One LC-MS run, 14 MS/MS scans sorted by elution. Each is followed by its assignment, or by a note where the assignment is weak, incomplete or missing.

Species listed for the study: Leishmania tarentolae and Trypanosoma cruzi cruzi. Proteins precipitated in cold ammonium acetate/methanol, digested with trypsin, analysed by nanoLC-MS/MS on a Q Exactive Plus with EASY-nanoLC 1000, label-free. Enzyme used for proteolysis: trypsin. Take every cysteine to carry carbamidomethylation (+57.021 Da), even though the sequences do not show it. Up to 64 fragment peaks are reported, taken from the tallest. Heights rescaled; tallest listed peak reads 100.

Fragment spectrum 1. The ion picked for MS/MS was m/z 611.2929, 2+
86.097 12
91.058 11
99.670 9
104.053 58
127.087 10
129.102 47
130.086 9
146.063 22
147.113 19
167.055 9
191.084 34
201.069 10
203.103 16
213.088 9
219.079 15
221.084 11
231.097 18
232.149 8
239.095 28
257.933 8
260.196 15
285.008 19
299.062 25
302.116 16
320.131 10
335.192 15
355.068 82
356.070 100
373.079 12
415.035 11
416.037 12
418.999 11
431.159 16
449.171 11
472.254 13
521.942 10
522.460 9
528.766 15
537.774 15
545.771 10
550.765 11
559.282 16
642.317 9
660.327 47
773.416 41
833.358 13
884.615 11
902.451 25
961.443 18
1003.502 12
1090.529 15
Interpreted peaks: 147.113 is y1 +K, 335.192 is y3 +TS, 472.254 is y4 +H, 559.282 is y5 +S, 660.327 is y6 +T, 773.416 is y7 +I, 902.451 is y8 +E, 1003.502 is y9 +T, 1090.529 is y10 +S, 545.771 is y10 2+, 219.079 is b2 +MS, 320.131 is b3 +T, 449.171 is b4 +E, 129.102 is y1-H2O, 130.086 is y1-NH3, 642.317 is y6-H2O, 201.069 is b2-H2O, 302.116 is b3-H2O, 431.159 is b4-H2O, 191.084 is a2, 203.103 is internal TE-CO, 213.088 is internal TE-H2O, 231.097 is internal TE, 86.097 is immonium L/I, 104.053 is immonium M
Proposed sequence: MSTEITSHTSK (prob. 99%)

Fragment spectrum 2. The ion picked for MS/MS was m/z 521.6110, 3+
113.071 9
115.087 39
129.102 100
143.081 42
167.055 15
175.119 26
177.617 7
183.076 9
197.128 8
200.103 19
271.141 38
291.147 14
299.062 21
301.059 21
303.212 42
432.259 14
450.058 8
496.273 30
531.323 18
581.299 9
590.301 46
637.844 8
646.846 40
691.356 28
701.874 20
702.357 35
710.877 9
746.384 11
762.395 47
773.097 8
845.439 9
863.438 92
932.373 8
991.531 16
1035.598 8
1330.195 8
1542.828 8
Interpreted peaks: 175.119 is y1 +R, 303.212 is y2 +K, 432.259 is y3 +E, 531.323 is y4 +V, 691.356 is y5 +C, 762.395 is y6 +A, 863.438 is y7 +T, 991.531 is y8 +K, 496.273 is y8 2+, 590.301 is y10 2+ +GM, 646.846 is y11 2+ +L, 710.877 is y12 2+ +Q, 746.384 is y13 2+ +A, 143.081 is b2 +AA, 271.141 is b3 +Q, 845.439 is y7-H2O, 581.299 is y10-H2O 2+, 637.844 is y11-H2O 2+, 701.874 is y12-H2O 2+, 702.357 is y12-NH3 2+, 115.087 is a2, 200.103 is internal AQ
Proposed sequence: AAQLGMKTACVEKR (prob. 99%)

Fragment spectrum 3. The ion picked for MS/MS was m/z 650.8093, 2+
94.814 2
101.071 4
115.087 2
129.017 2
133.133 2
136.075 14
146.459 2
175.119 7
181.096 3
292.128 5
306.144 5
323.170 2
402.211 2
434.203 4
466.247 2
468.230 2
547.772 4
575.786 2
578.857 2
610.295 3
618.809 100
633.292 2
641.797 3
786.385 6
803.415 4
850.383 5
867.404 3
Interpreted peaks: 175.119 is y1 +R, 867.404 is y6, 306.144 is b3 +AAY, 434.203 is b4 +Q, 803.415 is y6-CH4SO, 850.383 is y6-NH3, 115.087 is a2, 618.809 is parent-CH4SO 2+, 641.797 is parent-H2O 2+, 101.071 is immonium Q, 136.075 is immonium Y
Proposed sequence: AAYQPEM(+15.99)YRR (prob. 90%)

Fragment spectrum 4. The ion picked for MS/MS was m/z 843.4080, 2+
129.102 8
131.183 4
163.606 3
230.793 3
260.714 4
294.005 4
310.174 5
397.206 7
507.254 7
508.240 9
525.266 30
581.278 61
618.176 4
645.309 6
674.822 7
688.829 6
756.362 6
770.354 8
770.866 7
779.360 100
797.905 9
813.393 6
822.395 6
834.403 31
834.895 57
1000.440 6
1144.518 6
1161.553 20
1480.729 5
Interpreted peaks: 310.174 is y2 +YK, 397.206 is y3 +S, 525.266 is y4 +Q, 1000.440 is y8, 1161.553 is b9, 581.278 is b9 2+, 645.309 is b10 2+ +Q, 688.829 is b11 2+ +S, 770.354 is b12 2+ +Y, 129.102 is y1-H2O, 507.254 is y4-H2O, 508.240 is y4-NH3, 1144.518 is b9-NH3, 834.403 is parent-H2O 2+, 834.895 is parent-NH3 2+
Proposed sequence: IRRMESLCDQSYK (prob. 90%)

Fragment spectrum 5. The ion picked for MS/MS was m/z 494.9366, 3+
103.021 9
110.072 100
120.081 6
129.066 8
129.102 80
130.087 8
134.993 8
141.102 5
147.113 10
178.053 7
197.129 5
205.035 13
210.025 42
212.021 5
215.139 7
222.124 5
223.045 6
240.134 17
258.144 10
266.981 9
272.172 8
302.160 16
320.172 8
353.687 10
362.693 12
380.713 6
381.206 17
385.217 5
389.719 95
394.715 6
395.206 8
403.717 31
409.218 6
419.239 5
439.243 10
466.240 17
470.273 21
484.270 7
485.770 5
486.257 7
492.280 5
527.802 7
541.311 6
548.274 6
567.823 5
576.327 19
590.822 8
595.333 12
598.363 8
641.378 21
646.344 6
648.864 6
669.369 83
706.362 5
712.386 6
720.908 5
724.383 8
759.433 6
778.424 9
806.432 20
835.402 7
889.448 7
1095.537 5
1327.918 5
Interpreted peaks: 147.113 is y1 +K, 646.344 is y5, 759.433 is y6 +L, 320.172 is b2 +RY, 595.333 is b4 +FK, 724.383 is b5 +E, 362.693 is b5 2+, 419.239 is b6 2+ +L, 1095.537 is b8 +EE, 548.274 is b8 2+, 129.102 is y1-H2O, 130.087 is y1-NH3, 258.144 is y2-NH3, 302.160 is b2-H2O, 706.362 is b5-H2O, 353.687 is b5-H2O 2+, 439.243 is a3, 120.081 is immonium F
Proposed sequence: RYFKELEELQK (prob. 99%)

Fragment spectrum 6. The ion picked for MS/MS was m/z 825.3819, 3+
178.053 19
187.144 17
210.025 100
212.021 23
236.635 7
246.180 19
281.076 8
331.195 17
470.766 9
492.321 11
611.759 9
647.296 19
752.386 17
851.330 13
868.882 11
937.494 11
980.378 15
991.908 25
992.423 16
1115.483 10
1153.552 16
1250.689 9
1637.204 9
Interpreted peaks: 246.180 is y2 +VK, 492.321 is y4 +FV, 937.494 is y8, 1153.552 is y10 +SE, 851.330 is b6, 980.378 is b7 +E, 611.759 is b10 2+ +KGG, 868.882 is b15 2+, 991.908 is b17 2+ +MD
Proposed sequence: FREECEEKGGVSEQAMDFVVK (prob. 90%)

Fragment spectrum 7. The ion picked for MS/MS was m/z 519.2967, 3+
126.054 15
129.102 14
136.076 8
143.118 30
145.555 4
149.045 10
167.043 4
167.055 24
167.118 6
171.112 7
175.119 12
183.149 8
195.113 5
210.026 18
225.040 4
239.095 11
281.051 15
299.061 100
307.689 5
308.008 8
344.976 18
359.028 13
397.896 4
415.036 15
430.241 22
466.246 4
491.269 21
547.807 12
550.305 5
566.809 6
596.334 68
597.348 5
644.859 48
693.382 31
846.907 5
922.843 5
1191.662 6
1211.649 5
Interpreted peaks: 175.119 is y1 +R, 307.689 is y5 2+, 491.269 is y8 2+ +FGY, 547.807 is y9 2+ +L, 1191.662 is y10 +P, 596.334 is y10 2+, 644.859 is y11 2+ +P, 430.241 is y11 3+, 693.382 is y12 2+ +P, 171.112 is b2 +AV, 597.348 is y5-NH3, 143.118 is a2, 167.118 is internal PP-CO, 195.113 is internal PP, 136.076 is immonium Y
Proposed sequence: AVPPPLFGYPVSRR (prob. 99%)

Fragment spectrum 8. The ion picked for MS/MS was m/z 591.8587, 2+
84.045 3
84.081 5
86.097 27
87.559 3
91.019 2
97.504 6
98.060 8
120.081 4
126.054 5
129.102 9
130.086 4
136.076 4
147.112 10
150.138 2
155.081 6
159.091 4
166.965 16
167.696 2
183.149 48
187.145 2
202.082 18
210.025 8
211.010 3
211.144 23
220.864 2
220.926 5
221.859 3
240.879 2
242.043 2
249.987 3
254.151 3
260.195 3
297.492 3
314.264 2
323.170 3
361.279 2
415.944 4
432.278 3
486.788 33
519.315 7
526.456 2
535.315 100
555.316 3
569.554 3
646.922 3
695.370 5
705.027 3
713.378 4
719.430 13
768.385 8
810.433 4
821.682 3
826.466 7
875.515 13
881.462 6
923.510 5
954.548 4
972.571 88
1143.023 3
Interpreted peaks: 147.112 is y1 +K, 260.195 is y2 +L, 432.278 is y4 +TA, 519.315 is y5 +S, 719.430 is y7 +SL, 875.515 is y9 +GV, 972.571 is y10 +P, 486.788 is y10 2+, 535.315 is y11 2+ +P, 211.144 is b2 +LP, 923.510 is b10, 129.102 is y1-H2O, 130.086 is y1-NH3, 954.548 is y10-H2O, 183.149 is a2, 155.081 is internal PG, 254.151 is internal PGV, 84.081 is immonium K-NH3, 86.097 is immonium L/I
Proposed sequence: LPPGVSLSTALK (prob. 99%)

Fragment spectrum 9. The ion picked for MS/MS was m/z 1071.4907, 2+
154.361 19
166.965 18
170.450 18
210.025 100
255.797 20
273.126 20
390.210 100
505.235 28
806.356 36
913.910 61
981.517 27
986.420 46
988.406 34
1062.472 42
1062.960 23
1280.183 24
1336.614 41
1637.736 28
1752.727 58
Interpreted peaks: 390.210 is y4, 505.235 is y5 +D, 806.356 is y8 +SVD, 913.910 is y17 2+, 1336.614 is b12, 1637.736 is b15 +SVD, 1062.472 is parent-H2O 2+, 1062.960 is parent-NH3 2+
Proposed sequence: LSDAAMEFTRVDSVDDTGGR (prob. 60%); else another sequence or form (prob. 40%)

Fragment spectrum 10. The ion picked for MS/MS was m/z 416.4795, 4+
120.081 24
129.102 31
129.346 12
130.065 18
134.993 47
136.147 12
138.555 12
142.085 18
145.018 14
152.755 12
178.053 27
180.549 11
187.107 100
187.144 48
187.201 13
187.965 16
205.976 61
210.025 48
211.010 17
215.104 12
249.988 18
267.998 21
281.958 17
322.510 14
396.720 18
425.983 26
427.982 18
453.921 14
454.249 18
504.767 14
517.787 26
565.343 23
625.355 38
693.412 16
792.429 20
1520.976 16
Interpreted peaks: 565.343 is y4, 693.412 is y5 +Q, 504.767 is y7 2+ +WE, 625.355 is y9 2+ +KL, 215.104 is b2 +DV, 187.107 is a2
Proposed sequence: DVAQKLWEQYKVR (prob. 90%)

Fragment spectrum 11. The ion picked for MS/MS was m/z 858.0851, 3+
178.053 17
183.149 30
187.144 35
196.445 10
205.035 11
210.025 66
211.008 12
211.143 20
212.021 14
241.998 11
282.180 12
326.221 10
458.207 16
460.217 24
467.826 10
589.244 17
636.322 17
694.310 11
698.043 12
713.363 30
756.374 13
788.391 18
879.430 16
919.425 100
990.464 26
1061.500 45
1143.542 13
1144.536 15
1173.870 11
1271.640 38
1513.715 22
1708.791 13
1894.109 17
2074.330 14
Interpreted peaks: 694.310 is y6, 919.425 is y8 +PQ, 460.217 is y8 2+, 990.464 is y9 +A, 1061.500 is y10 +A, 1271.640 is y12 +PI, 636.322 is y12 2+, 458.207 is b4, 589.244 is b5 +M, 756.374 is b14 2+, 183.149 is internal PI-CO, 211.143 is internal PI, 282.180 is internal API
Proposed sequence: MPTQMPKFDGPAPIAAPQNMNSTK (prob. 90%)

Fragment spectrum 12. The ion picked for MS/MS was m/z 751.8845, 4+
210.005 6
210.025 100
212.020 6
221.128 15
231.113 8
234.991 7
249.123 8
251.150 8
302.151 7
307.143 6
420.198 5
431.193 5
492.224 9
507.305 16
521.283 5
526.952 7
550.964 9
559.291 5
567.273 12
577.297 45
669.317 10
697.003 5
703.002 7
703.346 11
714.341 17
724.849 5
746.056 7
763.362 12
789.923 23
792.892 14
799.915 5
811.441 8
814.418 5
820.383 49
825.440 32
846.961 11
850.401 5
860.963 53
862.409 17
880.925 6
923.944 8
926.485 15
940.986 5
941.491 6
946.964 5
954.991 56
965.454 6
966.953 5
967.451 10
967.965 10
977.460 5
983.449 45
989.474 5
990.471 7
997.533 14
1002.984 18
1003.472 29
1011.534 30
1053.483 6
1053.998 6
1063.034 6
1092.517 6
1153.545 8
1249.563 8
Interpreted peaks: 577.297 is y5, 763.362 is y7 +GE, 820.383 is y8 +G, 983.449 is y9 +Y, 492.224 is y9 2+, 1153.545 is y11 +GL, 789.923 is b14 2+, 526.952 is b14 3+, 825.440 is b15 2+ +A, 860.963 is b16 2+ +A, 954.991 is b18 2+ +MG, 1011.534 is b19 2+ +L, 559.291 is y5-H2O, 669.317 is y13-H2O 2+, 251.150 is internal LH, 302.151 is internal MGL, 431.193 is internal EPGF
Proposed sequence: SPAYKELHRPALTNAAMGLYGGEPGFEK (prob. 90%)

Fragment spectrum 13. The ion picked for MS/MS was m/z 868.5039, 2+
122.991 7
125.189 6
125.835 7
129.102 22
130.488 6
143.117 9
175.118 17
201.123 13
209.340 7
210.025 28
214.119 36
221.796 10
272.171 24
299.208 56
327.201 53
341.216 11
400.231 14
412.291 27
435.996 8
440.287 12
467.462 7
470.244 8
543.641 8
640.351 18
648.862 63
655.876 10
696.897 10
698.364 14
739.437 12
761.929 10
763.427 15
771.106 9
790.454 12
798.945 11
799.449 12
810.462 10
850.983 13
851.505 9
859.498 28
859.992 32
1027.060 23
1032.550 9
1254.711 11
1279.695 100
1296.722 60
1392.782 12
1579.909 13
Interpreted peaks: 175.118 is y1 +R, 272.171 is y2 +P, 400.231 is y3 +Q, 1296.722 is y11, 648.862 is y11 2+, 1579.909 is y14 +GLL, 790.454 is y14 2+, 214.119 is b3 +GVG, 327.201 is b4 +L, 440.287 is b5 +L, 810.462 is y7-NH3, 1279.695 is y11-NH3, 640.351 is y11-NH3 2+, 1392.782 is y12-NH3, 696.897 is y12-NH3 2+, 129.102 is a2, 299.208 is a4, 412.291 is a5, 859.498 is parent-H2O 2+, 859.992 is parent-NH3 2+, 201.123 is internal LS, 470.244 is internal LPMQ
Proposed sequence: GVGLLPMQLALSRQPR (prob. 90%)

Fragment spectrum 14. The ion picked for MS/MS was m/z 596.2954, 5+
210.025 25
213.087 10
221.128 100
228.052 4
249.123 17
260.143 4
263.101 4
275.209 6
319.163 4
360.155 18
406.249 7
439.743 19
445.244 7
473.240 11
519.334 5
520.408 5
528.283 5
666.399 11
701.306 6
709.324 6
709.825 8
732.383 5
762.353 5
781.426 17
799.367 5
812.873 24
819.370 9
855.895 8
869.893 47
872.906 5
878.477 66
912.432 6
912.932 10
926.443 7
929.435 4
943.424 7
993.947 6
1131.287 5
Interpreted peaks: 275.209 is y2 +KK, 406.249 is y3 +M, 519.334 is y4 +I, 666.399 is y5 +F, 781.426 is y6 +D, 878.477 is y7 +P, 439.743 is y7 2+, 249.123 is b2 +TF, 872.906 is b15 2+, 993.947 is b17 2+ +QN, 221.128 is a2, 213.087 is internal PD, 260.143 is internal MK, 263.101 is internal DF, 360.155 is internal PDF, 473.240 is internal LPDF
Proposed sequence: TFTGYPMREMRPGYGQNLPDFIMKK (prob. 90%)